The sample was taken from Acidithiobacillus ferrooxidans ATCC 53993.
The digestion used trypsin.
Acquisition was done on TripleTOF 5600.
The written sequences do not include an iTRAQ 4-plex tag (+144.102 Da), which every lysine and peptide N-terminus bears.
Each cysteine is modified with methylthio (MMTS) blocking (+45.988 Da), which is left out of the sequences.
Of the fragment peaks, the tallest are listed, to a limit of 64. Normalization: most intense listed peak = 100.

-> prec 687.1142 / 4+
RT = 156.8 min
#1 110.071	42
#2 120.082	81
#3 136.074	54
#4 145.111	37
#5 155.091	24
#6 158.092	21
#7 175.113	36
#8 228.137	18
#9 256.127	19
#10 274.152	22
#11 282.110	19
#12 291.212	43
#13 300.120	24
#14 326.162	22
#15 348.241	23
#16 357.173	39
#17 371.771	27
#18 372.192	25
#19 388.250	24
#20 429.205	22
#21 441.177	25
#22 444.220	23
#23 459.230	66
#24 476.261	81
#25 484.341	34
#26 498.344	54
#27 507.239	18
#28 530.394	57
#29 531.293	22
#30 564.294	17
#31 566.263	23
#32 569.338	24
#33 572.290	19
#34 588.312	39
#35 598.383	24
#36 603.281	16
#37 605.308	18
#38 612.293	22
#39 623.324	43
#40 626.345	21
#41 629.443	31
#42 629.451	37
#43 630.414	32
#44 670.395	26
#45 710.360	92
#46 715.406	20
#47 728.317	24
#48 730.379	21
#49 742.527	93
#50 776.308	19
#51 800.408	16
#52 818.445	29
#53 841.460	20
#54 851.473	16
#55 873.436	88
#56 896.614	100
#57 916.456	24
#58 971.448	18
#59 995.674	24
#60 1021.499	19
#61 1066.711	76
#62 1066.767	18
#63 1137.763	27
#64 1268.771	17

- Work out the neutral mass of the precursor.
  Computed: 2744.428 Da. Method: (m/z − 1.00728) × 4.

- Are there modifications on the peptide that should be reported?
  No, none to report.

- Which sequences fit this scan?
  LKVLPGVAAMPSDGTFYSFPGFR, 0.99

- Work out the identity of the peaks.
  y4 = 476.261; y5 = 623.324; y6 = 710.360; y7 = 873.436; b2 = 530.394; b3 = 629.451; b4^2+ = 371.771; b6 = 896.614; b7 = 995.674; b7^2+ = 498.344; b8 = 1066.711; b9 = 1137.763; y1-17 = 158.092; y4-17 = 459.230; internal PSD = 300.120; immonium F = 120.082; immonium Y = 136.074

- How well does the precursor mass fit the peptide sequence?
  m/z calculated: 687.1224. Resulting error: -11.9 ppm.

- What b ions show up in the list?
  b2, b3, b4, b6, b7, b8 and b9.

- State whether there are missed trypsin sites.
  Count: 1. Location: after K2.

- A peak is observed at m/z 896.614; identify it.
  The annotation at m/z 896.614 is b6, which stands for the first 6 residues (LKVLPG), charge 1+.